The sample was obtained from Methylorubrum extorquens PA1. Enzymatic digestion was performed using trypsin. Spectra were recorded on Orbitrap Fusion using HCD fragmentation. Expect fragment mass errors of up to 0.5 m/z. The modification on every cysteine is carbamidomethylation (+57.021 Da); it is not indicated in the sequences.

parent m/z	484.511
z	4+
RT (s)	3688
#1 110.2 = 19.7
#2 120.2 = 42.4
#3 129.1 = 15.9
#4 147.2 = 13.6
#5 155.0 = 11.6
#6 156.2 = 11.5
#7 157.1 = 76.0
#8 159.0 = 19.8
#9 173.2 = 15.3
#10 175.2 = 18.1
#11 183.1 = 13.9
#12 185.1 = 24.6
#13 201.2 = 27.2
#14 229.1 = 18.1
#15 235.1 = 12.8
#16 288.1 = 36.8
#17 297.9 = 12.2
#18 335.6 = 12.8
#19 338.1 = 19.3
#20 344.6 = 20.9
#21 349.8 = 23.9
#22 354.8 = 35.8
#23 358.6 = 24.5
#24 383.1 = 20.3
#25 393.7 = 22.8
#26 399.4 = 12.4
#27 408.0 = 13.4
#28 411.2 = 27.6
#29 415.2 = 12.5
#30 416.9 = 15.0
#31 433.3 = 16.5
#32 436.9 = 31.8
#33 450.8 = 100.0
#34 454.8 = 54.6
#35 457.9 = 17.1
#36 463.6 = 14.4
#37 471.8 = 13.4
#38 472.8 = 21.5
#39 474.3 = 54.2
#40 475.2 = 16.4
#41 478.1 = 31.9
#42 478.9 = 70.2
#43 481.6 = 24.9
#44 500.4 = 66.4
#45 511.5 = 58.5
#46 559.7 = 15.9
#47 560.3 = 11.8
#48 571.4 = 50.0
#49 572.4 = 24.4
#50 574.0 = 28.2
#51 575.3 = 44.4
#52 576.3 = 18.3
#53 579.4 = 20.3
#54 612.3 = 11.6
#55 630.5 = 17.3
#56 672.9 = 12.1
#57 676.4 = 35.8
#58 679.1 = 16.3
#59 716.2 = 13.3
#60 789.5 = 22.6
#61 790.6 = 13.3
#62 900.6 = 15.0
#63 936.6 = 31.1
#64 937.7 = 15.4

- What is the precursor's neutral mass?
  From (m/z − 1.00728) × 4 we get 1934.015 Da.

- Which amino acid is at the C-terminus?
  Arginine, symbol R.

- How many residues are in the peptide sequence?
  17 residues in total.

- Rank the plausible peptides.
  {"ALEGHAPSHVFLTTWLR": "99%"}

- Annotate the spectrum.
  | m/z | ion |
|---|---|
| 450.8 | b9 2+ |
| 157.1 | a2 or y1-H2O |
| 500.4 | b10 2+ |
| 474.3 | y3 |
| 575.3 | y4 |
| 120.2 | F immonium |
| 288.1 | y2 |
| 676.4 | y5 or b7 |
| 936.6 | y7 |
| 574.0 | b11 2+ |
| 185.1 | b2 |
| 789.5 | y6 |
| 579.4 | b6 |
| 159.0 | W immonium |
| 110.2 | H immonium |
| 576.3 | y4 iso1 |
| 175.2 | y1 |
| 630.5 | y10 2+ or b12 2+ |
| 475.2 | y3 iso1 |
| 679.1 | y11 2+ |
| 937.7 | y7 iso1 |
| 900.6 | b9 |
| 790.6 | y6 iso1 |

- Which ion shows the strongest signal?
  You are looking at b9 2+ at m/z 450.8, which corresponds to the first 9 residues (ALEGHAPSH), charge 2+.

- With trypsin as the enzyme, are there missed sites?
  There are none.

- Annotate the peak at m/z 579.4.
  m/z 579.4 is assigned as b6, that is, the first 6 residues (ALEGHA), charge 1+.

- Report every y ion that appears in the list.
  y1, y2, y3, y4, y6, y7 and y11.